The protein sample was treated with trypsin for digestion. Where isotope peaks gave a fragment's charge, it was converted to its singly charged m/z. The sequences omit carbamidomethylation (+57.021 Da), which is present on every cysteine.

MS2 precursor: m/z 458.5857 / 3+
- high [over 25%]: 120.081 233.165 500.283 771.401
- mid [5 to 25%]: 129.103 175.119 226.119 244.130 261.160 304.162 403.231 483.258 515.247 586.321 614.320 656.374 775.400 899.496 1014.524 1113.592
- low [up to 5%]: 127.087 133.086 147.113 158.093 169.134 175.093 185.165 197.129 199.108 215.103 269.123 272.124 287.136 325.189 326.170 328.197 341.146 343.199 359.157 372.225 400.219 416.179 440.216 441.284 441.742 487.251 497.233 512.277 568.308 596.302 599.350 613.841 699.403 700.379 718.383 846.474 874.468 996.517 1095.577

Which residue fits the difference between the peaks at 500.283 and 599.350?
That is a gap of 99.067, so it matches valine (V) (residue mass 99.068).

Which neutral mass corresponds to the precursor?
The expression (m/z − 1.00728) × 3 evaluates to 1372.735 Da.

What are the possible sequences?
{"FIVDKDGVPVER": "near certain, 99%"}

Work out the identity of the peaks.
y4 = 500.283, a2 = 233.165, y7 = 771.401, imm. F = 120.081, y6 = 656.374, b5-NH3 = 586.321, y9 = 1014.524, y8 = 899.496, y10 = 1113.592, y3 = 403.231, y1 = 175.119, b2 = 261.160, b7 = 775.400, int. DK = 244.130, y2 = 304.162, y4-NH3 = 483.258, y5 = 599.350, int. VP-CO = 169.134, y10-H2O = 1095.577, y11²⁺ = 613.841, int. DKD = 359.157, int. KDGV = 400.219, y9-H2O = 996.517, int. VDK = 343.199, int. VP = 197.129, int. PVE = 326.170, y2-NH3 = 287.136, int. DGV = 272.124, b8 = 874.468, int. VD = 215.103, int. DKDG = 416.179, a8 = 846.474, b6 = 718.383, y1-NH3 = 158.093, y8-NH3²⁺ = 441.742

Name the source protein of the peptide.
Glutathione peroxidase (SFRICE_008871, A0A2H1X308, Spodoptera frugiperda), residues 194 to 205; the same sequence is also encoded elsewhere (other genes: 2).

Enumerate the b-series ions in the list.
b2, b6, b7 and b8.